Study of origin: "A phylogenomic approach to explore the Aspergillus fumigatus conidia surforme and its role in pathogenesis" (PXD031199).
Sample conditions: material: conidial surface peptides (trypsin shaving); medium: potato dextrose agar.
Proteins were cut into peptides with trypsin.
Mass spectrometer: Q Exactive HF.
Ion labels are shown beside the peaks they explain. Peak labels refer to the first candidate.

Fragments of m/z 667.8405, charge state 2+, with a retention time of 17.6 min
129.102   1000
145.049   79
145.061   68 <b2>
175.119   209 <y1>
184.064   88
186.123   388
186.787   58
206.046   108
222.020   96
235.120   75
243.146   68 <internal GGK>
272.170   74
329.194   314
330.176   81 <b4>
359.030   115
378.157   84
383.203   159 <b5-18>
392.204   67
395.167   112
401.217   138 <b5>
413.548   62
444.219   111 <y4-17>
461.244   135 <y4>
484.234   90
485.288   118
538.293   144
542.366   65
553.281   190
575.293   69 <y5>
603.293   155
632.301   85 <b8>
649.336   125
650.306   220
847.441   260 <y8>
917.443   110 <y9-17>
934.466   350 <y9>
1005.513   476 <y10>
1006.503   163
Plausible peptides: {"SGGKASGSKNAQSR": "high"}
Elemental formula: C51H91N21O21
Bonds covered: 8 of 13
Residues the ladder does not order: S1-G2, G3-K4, G7-S8, A11-S13